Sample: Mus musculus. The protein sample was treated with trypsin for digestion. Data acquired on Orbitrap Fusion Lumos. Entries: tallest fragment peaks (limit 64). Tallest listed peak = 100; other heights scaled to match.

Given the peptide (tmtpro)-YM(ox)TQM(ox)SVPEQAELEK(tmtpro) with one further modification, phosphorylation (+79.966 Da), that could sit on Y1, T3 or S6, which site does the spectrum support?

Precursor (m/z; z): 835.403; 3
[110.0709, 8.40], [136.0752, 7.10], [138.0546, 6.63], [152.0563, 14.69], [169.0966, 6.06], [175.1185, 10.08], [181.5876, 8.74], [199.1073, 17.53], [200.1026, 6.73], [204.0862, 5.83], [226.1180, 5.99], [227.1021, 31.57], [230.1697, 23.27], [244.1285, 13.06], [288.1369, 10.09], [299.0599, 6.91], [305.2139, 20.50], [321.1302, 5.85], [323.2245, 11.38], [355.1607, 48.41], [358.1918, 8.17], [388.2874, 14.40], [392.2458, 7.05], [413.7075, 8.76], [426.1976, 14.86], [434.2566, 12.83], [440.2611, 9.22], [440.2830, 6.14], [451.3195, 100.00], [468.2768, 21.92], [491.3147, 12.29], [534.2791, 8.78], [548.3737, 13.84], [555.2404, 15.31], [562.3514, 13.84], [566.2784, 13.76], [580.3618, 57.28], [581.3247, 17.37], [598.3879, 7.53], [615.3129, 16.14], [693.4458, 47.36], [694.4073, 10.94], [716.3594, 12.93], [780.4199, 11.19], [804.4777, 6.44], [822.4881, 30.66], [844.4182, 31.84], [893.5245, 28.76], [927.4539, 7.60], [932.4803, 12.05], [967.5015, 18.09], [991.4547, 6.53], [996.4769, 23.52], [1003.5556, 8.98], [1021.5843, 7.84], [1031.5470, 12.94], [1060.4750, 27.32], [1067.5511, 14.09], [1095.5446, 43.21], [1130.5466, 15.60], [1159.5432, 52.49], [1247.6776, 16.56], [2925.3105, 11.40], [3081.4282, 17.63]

Ion evidence (b3 at 716.3594, b4 at 844.4182 and b5 at 991.4547) fits S6, not T3. Compatible with b1 at 468.2768, b2 at 615.3129 and b4 at 844.4182: S6. Not compatible: Y1. Site = S6; peptide = (tmtpro)-YM(ox)TQM(ox)S(ph)VPEQAELEK(tmtpro).

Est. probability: 99%
What each peak is:
* 451.32 = y1
* 580.36 = y2
* 1159.54 = b7-H3PO4
* 355.16 = int(PEQ)
* 693.45 = y3
* 844.42 = b4
* 227.10 = int(PE)
* 822.49 = y4
* 893.52 = y5
* 1060.48 = b6-H3PO4
* 468.28 = b1
* 305.21 = tag ion
* 199.11 = int(PE-CO)
* 1247.68 = y8
* 615.31 = b2
* 555.24 = int(PEQAE)
* 426.20 = int(PEQA)
* 562.35 = y2-H2O
* 716.36 = b3
* 780.42 = b4-CH4SO
* 1021.58 = y6
* 927.45 = b5-CH4SO
* 136.08 = immonium Y
* 200.10 = int(QA)
* 991.45 = b5
* 804.48 = y4-H2O
* 440.28 = a1